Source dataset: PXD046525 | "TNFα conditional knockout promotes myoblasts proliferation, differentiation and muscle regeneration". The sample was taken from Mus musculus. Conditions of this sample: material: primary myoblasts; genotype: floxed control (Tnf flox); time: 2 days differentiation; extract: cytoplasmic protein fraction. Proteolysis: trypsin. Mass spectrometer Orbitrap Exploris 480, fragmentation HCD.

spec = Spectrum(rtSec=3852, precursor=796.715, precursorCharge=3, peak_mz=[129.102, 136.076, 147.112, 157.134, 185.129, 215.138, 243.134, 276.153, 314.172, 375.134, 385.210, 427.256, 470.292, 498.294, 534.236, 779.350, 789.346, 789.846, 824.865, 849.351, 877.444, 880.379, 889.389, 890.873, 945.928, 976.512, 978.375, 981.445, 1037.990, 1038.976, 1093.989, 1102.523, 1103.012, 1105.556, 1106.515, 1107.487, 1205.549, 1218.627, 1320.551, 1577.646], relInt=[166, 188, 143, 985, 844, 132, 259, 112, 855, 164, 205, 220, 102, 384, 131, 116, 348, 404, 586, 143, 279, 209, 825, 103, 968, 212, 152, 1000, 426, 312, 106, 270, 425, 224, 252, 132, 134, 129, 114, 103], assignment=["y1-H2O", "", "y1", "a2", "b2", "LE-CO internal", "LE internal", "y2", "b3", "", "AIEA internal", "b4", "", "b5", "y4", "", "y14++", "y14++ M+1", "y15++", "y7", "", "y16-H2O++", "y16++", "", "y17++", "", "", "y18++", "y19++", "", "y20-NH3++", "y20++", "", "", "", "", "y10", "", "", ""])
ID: ALELAIEAGAEDVKEAEDEEEK [0.99]
Mods: none | Intensity explained: 77% | Protein match: Translational activator of cytochrome c oxidase 1 (Taco1, Q8K0Z7) | Observed mass: 2387.123 Da